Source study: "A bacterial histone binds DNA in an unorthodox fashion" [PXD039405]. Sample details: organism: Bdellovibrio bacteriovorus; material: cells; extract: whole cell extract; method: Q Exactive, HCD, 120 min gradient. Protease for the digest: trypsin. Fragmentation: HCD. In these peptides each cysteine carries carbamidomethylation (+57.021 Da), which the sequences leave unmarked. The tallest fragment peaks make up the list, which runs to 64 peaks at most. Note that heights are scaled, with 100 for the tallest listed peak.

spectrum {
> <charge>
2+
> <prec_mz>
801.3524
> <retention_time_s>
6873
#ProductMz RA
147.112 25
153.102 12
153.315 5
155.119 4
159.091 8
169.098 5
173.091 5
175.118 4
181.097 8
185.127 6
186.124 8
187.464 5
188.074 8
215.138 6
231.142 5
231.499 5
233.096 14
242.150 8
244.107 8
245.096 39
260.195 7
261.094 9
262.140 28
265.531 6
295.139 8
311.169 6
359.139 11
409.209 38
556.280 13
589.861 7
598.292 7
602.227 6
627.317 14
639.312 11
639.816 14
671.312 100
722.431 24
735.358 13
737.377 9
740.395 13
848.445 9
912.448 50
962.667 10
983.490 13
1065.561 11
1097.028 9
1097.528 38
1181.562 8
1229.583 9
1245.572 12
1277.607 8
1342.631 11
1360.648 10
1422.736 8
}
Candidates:
  MEPM(+15.99)NAGDLAFFDK (70%)
  MEPM(+15.99)NAGDIAFFDK (25%)
Labelled peaks (best match): {"y1": 147.112, "y2": 262.140, "y3": 409.209, "y4": 556.280, "y5": 627.317, "y6": 740.395, "y8": 912.448, "y9": 983.490, "y10": 1097.528, "y12++": 671.312, "b2": 261.094, "y12-CH4SO++": 639.312, "a2": 233.096, "internal-LA": 185.127, "internal-PM(+15.99)": 245.096, "internal-PM(+15.99)N": 359.139, "internal-PM(+15.99)NAGD": 602.227, "y12-CH4SO++ 13C": 639.816}